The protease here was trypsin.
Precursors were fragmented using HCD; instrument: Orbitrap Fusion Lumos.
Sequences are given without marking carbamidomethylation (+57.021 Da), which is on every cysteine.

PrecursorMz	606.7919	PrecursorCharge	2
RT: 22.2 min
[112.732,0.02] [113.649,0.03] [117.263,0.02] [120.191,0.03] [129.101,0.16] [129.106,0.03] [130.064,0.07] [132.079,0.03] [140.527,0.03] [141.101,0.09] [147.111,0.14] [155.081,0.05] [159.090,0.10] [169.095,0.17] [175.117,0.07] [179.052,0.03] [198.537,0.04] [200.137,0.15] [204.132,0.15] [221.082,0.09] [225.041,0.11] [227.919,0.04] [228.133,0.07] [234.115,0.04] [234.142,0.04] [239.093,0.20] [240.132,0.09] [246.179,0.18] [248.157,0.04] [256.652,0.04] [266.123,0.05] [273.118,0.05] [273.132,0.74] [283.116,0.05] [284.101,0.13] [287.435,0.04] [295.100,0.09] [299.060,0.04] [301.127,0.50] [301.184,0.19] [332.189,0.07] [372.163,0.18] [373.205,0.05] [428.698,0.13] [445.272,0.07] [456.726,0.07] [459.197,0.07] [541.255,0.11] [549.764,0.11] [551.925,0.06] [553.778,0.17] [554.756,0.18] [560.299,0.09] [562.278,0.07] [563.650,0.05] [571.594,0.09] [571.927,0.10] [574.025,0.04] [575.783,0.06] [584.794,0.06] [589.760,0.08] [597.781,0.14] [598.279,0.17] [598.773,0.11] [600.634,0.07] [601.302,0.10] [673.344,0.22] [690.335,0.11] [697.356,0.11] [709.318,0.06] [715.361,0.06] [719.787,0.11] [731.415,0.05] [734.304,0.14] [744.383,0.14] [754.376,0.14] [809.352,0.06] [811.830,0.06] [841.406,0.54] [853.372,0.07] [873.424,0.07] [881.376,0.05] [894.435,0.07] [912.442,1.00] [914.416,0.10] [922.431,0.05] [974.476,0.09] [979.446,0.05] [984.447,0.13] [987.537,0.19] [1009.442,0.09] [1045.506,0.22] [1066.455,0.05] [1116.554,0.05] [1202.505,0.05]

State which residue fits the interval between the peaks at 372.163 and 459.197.
Here the gap is 87.034, a match for serine (S) with its residue mass of 87.032.

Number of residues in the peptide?
It has 11 residues.

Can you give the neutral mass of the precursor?
Result 1211.569 Da; calc: (m/z − 1.00728) × 2.

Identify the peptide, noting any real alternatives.
NWASGHDLQGK, 99%

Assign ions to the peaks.
912.442 -> y9 | 273.132 -> a2 | 841.406 -> y8 | 301.127 -> b2 | 372.163 -> b3 | 598.279 -> precursor-H2O^2 iso1 | 129.101 -> y1-H2O | 204.132 -> y2 | 754.376 -> y7 | 147.111 -> y1 | 597.781 -> precursor-H2O^2 | 284.101 -> b2-NH3 | 697.356 -> y6 | 541.255 -> y10-NH3^2 | 549.764 -> y10^2 | 159.090 -> imm. W | 1009.442 -> b9 | 560.299 -> y5 | 456.726 -> y9^2 | 894.435 -> y9-H2O | 445.272 -> y4 | 332.189 -> y3 | 459.197 -> b4 | 881.376 -> b8 | 1066.455 -> b10 | 283.116 -> b2-H2O

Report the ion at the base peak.
The ion at m/z 912.442 is y9, corresponding to the last 9 residues (ASGHDLQGK), charge 1+.

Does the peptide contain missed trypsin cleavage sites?
No missed cleavages.

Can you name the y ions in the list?
y1, y2, y3, y4, y5, y6, y7, y8, y9 and y10.